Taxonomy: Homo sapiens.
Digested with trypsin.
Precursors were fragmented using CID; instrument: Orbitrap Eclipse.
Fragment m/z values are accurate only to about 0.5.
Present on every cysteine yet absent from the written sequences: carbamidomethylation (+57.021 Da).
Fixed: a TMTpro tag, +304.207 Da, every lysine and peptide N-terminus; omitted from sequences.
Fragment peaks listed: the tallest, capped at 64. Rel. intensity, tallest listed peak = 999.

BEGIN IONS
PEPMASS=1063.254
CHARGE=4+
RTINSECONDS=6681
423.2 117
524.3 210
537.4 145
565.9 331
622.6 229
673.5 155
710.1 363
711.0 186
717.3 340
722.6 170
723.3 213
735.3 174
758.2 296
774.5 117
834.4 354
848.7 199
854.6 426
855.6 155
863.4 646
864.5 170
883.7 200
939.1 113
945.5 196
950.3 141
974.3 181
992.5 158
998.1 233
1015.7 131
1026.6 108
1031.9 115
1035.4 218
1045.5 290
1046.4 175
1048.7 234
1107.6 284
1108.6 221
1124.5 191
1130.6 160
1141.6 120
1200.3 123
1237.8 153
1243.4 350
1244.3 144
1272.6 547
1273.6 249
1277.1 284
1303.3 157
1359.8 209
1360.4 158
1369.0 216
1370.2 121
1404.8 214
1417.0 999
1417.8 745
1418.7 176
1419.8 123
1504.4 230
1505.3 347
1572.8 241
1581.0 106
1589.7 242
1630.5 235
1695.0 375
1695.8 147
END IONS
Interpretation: ALALTGNQGIEAAMDWLM(+15.99)EHEDDPDVDEPLETPLGH
Confidence: toss-up
Runners-up: ALALTGNQGIEAAM(+15.99)DWLMEHEDDPDVDEPLETPLGH, long shot
Source protein: UBX domain-containing protein 1 (UBXN1, Q04323); Protein positions: 23-58; Protein's organism: Homo sapiens; Measured neutral mass: 4248.987 Da
Peak identities (top candidate): y4 at 423.2 | y5 at 524.3 | y8 at 863.4 | y9 at 992.5 | y10 at 1107.6 | y13++ at 710.1 | y22++ at 1303.3 | y23++ at 1369.0 | y26++ at 1504.4 | b4 at 673.5 | b5 at 774.5 | b7 at 945.5 | b9 at 1130.6 | b9++ at 565.9 | b23++ at 1417.0 | y8 iso1 at 864.5 | y10 iso1 at 1108.6